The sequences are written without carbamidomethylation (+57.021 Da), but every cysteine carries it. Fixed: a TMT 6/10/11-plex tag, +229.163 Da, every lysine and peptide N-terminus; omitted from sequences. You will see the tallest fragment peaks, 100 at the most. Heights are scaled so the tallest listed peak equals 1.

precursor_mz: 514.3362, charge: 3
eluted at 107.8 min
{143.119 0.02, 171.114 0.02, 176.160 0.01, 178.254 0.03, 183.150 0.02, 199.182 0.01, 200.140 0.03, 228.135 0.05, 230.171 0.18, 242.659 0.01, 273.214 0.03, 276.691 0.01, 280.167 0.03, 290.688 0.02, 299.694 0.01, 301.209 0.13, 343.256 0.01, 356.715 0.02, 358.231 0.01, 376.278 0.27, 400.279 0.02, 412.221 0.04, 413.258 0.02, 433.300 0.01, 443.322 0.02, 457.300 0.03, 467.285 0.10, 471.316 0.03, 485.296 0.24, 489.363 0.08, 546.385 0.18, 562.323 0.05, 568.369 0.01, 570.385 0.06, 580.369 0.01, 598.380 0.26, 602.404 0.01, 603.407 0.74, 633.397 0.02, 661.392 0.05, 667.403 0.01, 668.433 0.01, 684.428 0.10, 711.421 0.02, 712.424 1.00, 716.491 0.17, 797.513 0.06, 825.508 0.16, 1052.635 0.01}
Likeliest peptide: APSLNILGGLK
Conf.: 0.99
PTMs: only the fixed ones | Molecular formula: C65[13C]8H127N15[15N]2O18 | Calculated mass: 1539.9754 Da | Share of listed intensity explained: 89% | Backbone bonds with an ion: 9 of 10 | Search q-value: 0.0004 | Source protein: Peptidase M28 (Dhaf_4201, B8FTW6) | Protein's organism: Desulfitobacterium hafniense | Order taken from the database: P2-S3
Identified fragments:
376.278,y1
489.363,y2
546.385,y3
603.407,y4
716.491,y5
301.209,b1
485.296,b3
598.380,b4
712.424,b5
825.508,b6
1052.635,b9
467.285,b3-H2O
580.369,b4-H2O
273.214,a1
457.300,a3
570.385,a4
684.428,a5
797.513,a6
143.119,int(LG-CO)
171.114,int(LG)
200.140,int(LN-CO)
228.135,int(LN)
412.221,int(PSLN)
230.171,intact tag

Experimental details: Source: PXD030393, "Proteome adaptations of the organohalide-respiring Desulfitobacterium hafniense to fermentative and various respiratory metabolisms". Species of origin: Desulfitobacterium hafniense DCB-2. Experimental condition: strain: DCB-2; material: cells; extract: OFF-Gel peptide fraction; fraction: 12. The protein sample was treated with trypsin for digestion. Mass spectrometer: Orbitrap Fusion Lumos. Fragmentation method: HCD.